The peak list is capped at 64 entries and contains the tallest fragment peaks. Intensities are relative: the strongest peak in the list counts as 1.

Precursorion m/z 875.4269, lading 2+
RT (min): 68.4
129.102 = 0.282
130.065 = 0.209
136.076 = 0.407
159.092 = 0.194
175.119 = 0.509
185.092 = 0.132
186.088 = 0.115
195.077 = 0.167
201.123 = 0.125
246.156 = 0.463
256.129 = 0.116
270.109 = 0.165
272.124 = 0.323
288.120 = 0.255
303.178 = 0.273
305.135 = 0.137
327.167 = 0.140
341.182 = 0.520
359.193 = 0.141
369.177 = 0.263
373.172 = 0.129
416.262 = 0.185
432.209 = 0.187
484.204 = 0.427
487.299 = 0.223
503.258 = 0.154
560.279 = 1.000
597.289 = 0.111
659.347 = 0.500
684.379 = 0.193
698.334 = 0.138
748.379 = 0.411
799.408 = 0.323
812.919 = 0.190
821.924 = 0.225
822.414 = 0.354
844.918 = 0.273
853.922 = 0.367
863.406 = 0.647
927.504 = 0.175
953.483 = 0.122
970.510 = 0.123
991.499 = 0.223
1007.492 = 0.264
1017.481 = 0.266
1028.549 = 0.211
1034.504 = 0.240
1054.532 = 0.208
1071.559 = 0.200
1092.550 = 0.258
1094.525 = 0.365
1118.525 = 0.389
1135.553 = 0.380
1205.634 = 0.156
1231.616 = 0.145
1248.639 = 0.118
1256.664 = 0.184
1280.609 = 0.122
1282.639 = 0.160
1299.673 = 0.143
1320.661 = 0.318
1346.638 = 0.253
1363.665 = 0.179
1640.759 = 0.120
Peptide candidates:
#1 ETGVDLTK[Carbamyl]DNM[Oxidation]ALQR | 0.90
PTMs: carbamylation on K8 and oxidation on M11 | Elemental formula: C70H120N22O28S | Precursor mass error: +1.7 ppm | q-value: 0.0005 | From protein: Stress-70 protein, mitochondrial (HSPA9, P38646) | Protein positions: 293-307 | Neutral mass: 1748.839 Da | Residues whose order the peaks leave open: E1-G3, N10-M11
Fragment annotation: 175.119 y1; 270.109 b3-H2O; 272.124 internal GVD; 288.120 b3; 303.178 y2; 369.177 b4-H2O; 373.172 internal TGVD; 416.262 y3; 432.209 y7++; 484.204 b5-H2O; 487.299 y4; 597.289 b6-H2O; 684.379 y6-CH4SO; 698.334 b7-H2O; 748.379 y6; 799.408 y7-CH4SO; 863.406 y7; 970.510 y8-CH4SO; 1017.481 y8-NH3; 1034.504 y8; 1071.559 y9-CH4SO; 1118.525 y9-NH3; 1135.553 y9; 1231.616 y10-NH3; 1248.639 y10; 1299.673 y11-CH4SO; 1346.638 y11-NH3; 1363.665 y11

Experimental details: organism=Homo sapiens. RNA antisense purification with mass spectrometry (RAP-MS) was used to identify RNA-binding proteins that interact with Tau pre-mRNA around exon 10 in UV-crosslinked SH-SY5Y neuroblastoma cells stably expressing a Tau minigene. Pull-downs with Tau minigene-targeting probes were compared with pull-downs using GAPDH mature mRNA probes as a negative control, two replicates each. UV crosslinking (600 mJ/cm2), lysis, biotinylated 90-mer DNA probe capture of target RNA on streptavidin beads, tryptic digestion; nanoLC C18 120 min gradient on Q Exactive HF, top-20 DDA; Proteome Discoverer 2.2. Experimental condition: strain: SH-SY5Y; material: cells; genotype: stably expressing Tau minigene; treatment: GAPDH mRNA probe pull-down (control); extract: RNA antisense purification after UV crosslinking. Protease for the digest: trypsin. Fragmentation by HCD; spectra measured on Q Exactive HF.